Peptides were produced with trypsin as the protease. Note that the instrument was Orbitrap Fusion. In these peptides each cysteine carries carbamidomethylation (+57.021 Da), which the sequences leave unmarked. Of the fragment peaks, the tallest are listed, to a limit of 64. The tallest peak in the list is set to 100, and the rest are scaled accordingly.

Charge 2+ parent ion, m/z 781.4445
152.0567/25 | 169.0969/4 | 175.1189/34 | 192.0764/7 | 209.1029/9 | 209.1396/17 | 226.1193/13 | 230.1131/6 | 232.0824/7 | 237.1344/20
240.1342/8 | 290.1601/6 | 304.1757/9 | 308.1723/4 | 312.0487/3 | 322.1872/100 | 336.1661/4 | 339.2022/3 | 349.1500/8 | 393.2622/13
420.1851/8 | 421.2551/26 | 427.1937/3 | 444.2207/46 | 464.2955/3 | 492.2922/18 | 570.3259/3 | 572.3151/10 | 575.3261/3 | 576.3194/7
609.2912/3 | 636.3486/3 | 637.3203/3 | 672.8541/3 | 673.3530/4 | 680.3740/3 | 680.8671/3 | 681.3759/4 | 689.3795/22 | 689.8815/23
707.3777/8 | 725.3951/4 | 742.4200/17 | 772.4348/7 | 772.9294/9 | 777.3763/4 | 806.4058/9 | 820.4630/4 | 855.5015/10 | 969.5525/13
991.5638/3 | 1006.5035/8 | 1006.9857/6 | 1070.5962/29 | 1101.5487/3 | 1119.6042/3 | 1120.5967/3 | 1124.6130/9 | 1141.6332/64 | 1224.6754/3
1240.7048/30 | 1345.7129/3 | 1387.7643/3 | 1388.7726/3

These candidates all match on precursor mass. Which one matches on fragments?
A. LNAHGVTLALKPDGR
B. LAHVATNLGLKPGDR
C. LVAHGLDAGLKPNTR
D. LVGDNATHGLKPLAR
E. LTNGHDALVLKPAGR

Option B: LAHVATNLGLKPGDR.

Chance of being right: 99%
Explained peaks: 175.12 = y1 | 209.10 = int AH | 209.14 = int HV-CO | 237.13 = int HV | 304.18 = b3-H2O | 308.17 = int AHV | 322.19 = b3 | 393.26 = a4 | 421.26 = b4 | 427.19 = y4-NH3 | 444.22 = y4 | 464.30 = a5 | 492.29 = b5 | 572.32 = y5 | 575.33 = b6-H2O | 680.37 = y13-H2O 2+ | 680.87 = y13-NH3 2+ | 689.38 = y13 2+ | 689.88 = y13 2+ iso1 | 707.38 = b7 | 725.40 = y7-NH3 | 742.42 = y7 | 772.43 = p-H2O 2+ | 772.93 = p-NH3 2+ | 820.46 = b8 | 855.50 = y8 | 969.55 = y9 | 1070.60 = y10 | 1124.61 = y11-NH3 | 1141.63 = y11 | 1240.70 = y12 | 1387.76 = b14 | 1388.77 = b14 iso1